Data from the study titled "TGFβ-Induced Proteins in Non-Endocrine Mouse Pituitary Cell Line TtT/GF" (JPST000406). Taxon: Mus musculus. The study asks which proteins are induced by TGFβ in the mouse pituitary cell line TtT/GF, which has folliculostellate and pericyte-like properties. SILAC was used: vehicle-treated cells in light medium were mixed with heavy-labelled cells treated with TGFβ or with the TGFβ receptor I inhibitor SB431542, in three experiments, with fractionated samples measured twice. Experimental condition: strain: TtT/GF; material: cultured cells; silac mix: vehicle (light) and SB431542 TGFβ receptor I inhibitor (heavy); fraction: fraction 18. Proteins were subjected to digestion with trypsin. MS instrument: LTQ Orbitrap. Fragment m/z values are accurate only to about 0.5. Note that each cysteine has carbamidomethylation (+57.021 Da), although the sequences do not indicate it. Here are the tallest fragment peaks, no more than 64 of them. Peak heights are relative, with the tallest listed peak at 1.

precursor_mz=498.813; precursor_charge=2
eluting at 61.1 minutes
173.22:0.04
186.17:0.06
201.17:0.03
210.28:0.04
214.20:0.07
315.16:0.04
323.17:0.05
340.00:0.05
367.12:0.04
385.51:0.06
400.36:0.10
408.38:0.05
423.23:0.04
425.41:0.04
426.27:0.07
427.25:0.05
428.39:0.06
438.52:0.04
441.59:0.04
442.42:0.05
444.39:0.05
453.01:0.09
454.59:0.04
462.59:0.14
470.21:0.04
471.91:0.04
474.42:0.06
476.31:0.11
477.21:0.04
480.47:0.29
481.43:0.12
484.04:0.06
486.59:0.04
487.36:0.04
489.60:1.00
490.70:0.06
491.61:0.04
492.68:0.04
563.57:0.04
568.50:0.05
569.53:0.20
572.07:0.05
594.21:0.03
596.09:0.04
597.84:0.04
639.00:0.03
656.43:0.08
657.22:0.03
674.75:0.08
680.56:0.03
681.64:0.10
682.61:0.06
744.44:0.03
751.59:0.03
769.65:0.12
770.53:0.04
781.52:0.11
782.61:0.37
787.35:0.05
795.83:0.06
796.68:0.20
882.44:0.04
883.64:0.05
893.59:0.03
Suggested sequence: LSNIFVIGK[Label:13C(6)]
ID confidence: firm
Modified residues: a heavy SILAC label on K9; Chemical formula: C41[13C]6H79N11O12; Share of listed intensity explained: 36%; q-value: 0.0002; Measured neutral mass: 995.611 Da; Residues the ladder does not order: N3-I4, F5-I7, G8-K9
Fragment ions: y2 210.28, y5 569.53, y7 796.68, y8 883.64, b2 201.17, b4 428.39, b6-18 656.43, b7-18 769.65, a2 173.22, a4 400.36, precursor-18^2 489.60